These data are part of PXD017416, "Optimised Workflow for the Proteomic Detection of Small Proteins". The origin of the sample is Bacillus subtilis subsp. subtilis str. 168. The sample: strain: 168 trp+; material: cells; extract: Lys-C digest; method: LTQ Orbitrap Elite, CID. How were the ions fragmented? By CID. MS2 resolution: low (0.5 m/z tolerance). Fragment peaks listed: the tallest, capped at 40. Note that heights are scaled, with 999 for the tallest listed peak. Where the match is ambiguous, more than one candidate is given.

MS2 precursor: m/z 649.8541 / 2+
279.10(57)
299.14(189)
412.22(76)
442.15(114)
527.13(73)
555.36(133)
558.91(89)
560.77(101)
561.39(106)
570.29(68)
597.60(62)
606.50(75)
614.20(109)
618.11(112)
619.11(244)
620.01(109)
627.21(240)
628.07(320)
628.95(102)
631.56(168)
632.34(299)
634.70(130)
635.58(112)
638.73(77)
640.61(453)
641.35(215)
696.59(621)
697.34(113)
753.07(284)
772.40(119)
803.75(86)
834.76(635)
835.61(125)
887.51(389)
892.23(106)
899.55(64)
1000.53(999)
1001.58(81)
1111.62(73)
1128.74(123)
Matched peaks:
570.29  y4
772.40  y6
887.51  y7
1000.53  y8
1128.74  y9
299.14  b2
412.22  b3
527.13  b4
628.07  b5
892.23  b7
1111.62  y9-NH3
640.61  prec-H2O^2
628.95  b5 isotope
1001.58  y8 isotope
What it could be:
* [+57.0215]-IQLDTTYFLK, fairly high, 85%
Mods: carbamidomethylation on the N-terminus
Elemental formula: C61H95N13O18
Calculated mass: 1297.6918 Da
Mass error: +1.4 ppm
Explained intensity: 41%
From protein: Probable inactive metalloprotease YmfF (ymfF, O31764)
Residues: 411-420
Protein's organism: Bacillus subtilis
Measured neutral mass: 1297.694 Da
Residues whose order the peaks leave open: F8-K10